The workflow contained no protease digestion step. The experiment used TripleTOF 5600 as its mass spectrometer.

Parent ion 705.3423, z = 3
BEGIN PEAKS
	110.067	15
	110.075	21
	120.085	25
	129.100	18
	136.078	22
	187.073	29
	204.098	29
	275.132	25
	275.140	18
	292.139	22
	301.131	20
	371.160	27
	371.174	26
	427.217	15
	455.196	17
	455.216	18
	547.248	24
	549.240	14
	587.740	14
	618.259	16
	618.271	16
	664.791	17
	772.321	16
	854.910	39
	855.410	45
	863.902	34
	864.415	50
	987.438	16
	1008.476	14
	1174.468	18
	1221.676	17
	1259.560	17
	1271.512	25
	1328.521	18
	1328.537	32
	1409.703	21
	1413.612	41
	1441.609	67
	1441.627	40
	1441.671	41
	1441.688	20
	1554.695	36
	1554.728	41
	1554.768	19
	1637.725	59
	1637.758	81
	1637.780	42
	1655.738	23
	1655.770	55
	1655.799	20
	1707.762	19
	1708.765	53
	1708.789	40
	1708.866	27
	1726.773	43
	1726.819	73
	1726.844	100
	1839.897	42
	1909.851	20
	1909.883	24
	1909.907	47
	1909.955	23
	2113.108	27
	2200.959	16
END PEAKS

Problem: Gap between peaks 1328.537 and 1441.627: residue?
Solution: The gap amounts to 113.090; the matching residue is leucine or isoleucine (L/I) at residue mass 113.084.

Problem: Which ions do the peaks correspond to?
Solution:
204.098  y2
275.132  y3
292.139  b3
455.196  b4
618.271  b5
1271.512  b11
1328.537  b12
1441.627  b13
1554.728  b14
1655.770  b15
1726.819  b16
863.902  b16++
1839.897  b17
187.073  y2-NH3
1637.758  b15-H2O
1708.789  b16-H2O
854.910  b16-H2O++
136.078  immonium Y
855.410  b16-H2O++ 13C

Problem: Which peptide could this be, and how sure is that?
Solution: GPHYYTWGDHGGIITAIAQG (0.99)

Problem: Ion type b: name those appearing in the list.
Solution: b3, b4, b5, b11, b12, b13, b14, b15, b16 and b17.

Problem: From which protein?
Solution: Sortilin-related receptor (SORL1, Q92673), residues 536 to 555.

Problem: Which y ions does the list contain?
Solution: y2 and y3.

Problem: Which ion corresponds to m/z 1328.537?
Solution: m/z 1328.537 represents b12, namely the first 12 residues (GPHYYTWGDHGG), charge 1+.